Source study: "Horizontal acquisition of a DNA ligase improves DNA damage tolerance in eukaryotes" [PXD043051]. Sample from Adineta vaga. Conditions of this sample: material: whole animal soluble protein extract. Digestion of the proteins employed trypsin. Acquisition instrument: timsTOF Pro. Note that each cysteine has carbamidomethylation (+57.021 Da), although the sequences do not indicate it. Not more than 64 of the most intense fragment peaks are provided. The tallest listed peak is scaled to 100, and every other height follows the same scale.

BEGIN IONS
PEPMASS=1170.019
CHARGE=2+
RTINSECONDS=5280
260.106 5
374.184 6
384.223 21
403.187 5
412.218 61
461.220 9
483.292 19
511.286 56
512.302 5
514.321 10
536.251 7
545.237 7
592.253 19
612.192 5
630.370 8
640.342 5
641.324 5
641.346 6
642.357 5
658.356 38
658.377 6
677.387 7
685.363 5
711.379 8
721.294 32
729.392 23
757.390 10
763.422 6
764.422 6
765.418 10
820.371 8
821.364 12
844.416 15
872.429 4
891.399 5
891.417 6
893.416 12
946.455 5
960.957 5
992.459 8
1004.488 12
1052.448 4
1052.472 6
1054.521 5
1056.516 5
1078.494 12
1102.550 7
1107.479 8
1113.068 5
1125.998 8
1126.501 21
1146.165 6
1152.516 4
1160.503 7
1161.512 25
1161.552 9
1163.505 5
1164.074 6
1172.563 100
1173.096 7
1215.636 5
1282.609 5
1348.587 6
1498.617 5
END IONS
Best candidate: SPNIVFADCDLDTAVEMSHFA (prob. 99%)
Mods: only the fixed ones | Theoretical neutral mass: 2338.0246 Da | Share of listed intensity explained: 52% | Bond coverage: 14 of 20 | Cleavage: one end was not made by the enzyme | Order not shown by the fragments: P2-I4, C9-L11, H19-A21
Peak identities: 374.18 = y3 | 384.22 = a4 | 412.22 = b4 | 461.22 = y4 | 483.29 = a5 | 511.29 = b5 | 545.24 = y10-H2O 2+ | 592.25 = y5 | 640.34 = b6-H2O | 641.32 = b6-NH3 | 642.36 = int(PNIVFA) | 658.36 = b6 | 711.38 = b7-H2O | 721.29 = y6 | 729.39 = b7 | 820.37 = y7 | 844.42 = b8 | 891.40 = y8 | 992.46 = y9 | 1107.48 = y10 | 1126.50 = y20 2+ | 1161.51 = prec-NH3 2+